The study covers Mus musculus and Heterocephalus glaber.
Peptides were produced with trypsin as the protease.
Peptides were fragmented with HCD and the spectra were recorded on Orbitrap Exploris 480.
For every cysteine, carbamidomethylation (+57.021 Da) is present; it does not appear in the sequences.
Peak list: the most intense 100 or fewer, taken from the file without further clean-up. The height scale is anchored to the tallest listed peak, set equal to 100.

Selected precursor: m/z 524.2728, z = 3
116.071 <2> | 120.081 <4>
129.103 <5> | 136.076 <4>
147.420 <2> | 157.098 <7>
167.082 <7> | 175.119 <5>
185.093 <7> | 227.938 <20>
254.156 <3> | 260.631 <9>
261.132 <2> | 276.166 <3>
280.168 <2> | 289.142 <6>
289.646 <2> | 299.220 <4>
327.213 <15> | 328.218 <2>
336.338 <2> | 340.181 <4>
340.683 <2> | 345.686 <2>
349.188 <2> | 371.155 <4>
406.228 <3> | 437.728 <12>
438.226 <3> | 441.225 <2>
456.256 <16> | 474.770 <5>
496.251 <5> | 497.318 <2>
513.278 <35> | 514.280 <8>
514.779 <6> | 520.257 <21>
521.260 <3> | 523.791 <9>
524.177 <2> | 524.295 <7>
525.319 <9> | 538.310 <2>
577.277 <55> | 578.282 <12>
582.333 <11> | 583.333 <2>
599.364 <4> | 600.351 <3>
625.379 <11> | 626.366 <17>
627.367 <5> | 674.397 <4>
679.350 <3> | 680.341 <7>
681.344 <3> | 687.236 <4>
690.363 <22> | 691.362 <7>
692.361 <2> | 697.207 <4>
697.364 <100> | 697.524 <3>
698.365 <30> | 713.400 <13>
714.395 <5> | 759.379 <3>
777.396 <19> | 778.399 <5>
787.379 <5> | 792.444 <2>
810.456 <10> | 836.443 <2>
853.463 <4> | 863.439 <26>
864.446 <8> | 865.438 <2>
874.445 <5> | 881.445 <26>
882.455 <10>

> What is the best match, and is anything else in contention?
RGLPTGDPSLGPM[Oxidation]TR (prob. 0.99)

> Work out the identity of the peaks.
int(PS-CO)	157.098
int(PS-H2O)	167.082
y(1)	175.119
int(PS)	185.093
b(5)-H2O(2+)	254.156
y(4)(2+)	260.631
y(4)(2+) iso1	261.132
y(2)	276.166
y(5)(2+)	289.142
y(5)(2+) iso1	289.646
a(3)	299.220
b(3)	327.213
b(3) iso1	328.218
b(7)-H2O(2+)	340.181
b(7)-H2O(2+) iso1	340.683
y(6)(2+)	345.686
b(7)(2+)	349.188
int(PTGD)	371.155
y(8)(2+)	437.728
y(8)(2+) iso1	438.226
b(9)(2+)	441.225
y(4)-CH4SO	456.256
y(5)-CH4SO	513.278
y(5)-CH4SO iso1	514.280
y(4)	520.257
y(4) iso1	521.260
y(5)	577.277
y(5) iso1	578.282
b(6)	582.333
b(6) iso1	583.333
y(6)-CH4SO	626.366
y(6)-CH4SO iso1	627.367
y(13)(2+)	679.350
b(7)-NH3	680.341
b(7)-NH3 iso1	681.344
y(6)	690.363
y(6) iso1	691.362
y(6) iso2	692.361
b(7)	697.364
b(7) iso1	698.365
y(7)-CH4SO	713.400
y(7)-H2O	759.379
y(7)	777.396
y(7) iso1	778.399
b(9)-H2O	863.439
b(9)-H2O iso1	864.446
y(8)	874.445
b(9)	881.445
b(9) iso1	882.455